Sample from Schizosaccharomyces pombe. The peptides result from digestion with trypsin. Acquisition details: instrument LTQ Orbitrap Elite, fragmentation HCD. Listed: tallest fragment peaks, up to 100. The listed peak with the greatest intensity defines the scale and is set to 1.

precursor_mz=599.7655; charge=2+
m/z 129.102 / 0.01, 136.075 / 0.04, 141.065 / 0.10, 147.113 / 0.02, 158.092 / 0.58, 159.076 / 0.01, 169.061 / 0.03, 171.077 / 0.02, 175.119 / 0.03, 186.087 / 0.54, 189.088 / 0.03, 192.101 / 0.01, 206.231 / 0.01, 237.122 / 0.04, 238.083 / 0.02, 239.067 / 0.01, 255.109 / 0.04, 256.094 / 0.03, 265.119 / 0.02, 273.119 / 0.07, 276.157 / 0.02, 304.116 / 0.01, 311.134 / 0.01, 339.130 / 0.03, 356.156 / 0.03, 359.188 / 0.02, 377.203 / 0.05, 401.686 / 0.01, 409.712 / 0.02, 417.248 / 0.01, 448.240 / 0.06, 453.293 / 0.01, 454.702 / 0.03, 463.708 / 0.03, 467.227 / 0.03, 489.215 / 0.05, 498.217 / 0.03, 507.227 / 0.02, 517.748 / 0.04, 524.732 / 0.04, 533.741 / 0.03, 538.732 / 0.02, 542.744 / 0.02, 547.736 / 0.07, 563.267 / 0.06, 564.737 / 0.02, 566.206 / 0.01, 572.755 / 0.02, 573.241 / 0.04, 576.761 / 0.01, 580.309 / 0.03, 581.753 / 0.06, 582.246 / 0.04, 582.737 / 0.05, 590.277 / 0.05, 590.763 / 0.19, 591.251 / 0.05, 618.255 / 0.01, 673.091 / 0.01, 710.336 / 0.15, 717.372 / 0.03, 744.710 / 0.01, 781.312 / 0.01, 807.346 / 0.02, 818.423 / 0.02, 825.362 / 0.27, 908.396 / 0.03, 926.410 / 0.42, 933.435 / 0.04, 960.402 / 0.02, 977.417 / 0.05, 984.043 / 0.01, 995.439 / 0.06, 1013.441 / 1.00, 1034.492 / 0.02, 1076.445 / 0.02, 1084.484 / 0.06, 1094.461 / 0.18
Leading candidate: NASTDFDATEK
Confidence: 99%
Chemical formula: C49H75N13O22 | Theoretical neutral mass: 1197.5150 Da | Mass error: +1.2 ppm | Explained intensity: 76% | Bond coverage: 10 of 10 | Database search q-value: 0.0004 | Residues the ladder does not order: none
What each peak is:
147.11  y1
276.16  y2
377.20  y3
448.24  y4
563.27  y5
710.34  y6
825.36  y7
926.41  y8
463.71  y8 2+
1013.44  y9
507.23  y9 2+
1084.48  y10
542.74  y10 2+
186.09  b2
273.12  b3
129.10  y1-H2O
807.35  y7-H2O
908.40  y8-H2O
454.70  y8-H2O 2+
995.44  y9-H2O
498.22  y9-H2O 2+
533.74  y10-H2O 2+
169.06  b2-NH3
255.11  b3-H2O
256.09  b3-NH3
356.16  b4-H2O
618.26  b6-H2O
158.09  a2
590.76  p-H2O 2+
591.25  p-NH3 2+
141.07  internal AS-H2O
159.08  internal AS
171.08  internal ST-H2O
189.09  internal ST
304.12  internal STD
Probable co-eluting peptide: YTDTHYLER (2+, m/z 599.28): y1 175.12, b2 265.12, y3 417.25, y4 580.31, y5 717.37, b6 781.31, y8 1034.49